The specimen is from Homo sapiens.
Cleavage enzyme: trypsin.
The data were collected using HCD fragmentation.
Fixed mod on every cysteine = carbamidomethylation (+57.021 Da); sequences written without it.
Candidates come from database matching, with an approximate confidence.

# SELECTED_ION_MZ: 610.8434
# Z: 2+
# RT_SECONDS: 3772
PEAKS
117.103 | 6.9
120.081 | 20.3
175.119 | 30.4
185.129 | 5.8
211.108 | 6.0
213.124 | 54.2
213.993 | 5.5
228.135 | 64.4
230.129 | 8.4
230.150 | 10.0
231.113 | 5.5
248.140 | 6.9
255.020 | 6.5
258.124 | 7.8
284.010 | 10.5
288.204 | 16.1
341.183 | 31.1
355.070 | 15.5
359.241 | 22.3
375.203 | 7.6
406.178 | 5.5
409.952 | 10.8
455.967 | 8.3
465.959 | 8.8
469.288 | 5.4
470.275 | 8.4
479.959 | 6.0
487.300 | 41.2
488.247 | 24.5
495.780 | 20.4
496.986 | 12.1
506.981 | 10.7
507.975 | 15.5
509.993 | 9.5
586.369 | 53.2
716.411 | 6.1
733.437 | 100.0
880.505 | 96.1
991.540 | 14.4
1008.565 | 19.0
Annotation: 175.119 y1, 288.204 y2, 359.241 y3, 487.300 y4, 586.369 y5, 733.437 y6, 880.505 y7, 1008.565 y8, 213.124 b2, 341.183 b3, 488.247 b4, 469.288 y4-H2O, 470.275 y4-NH3, 716.411 y6-NH3, 991.540 y8-NH3, 185.129 a2, 228.135 int. VQ, 375.203 int. VQF, 120.081 immonium F
Suggested sequence: [Acetyl]-AVQFFVQALR
Reliability: 0.99
Close rivals: n/a
Chemical formula: C58H89N15O14
Monoisotopic mass: 1219.6713 Da
Precursor error: +0.7 ppm
Intensity explained: 76%
Bond coverage: 8 of 9
Organism: Homo sapiens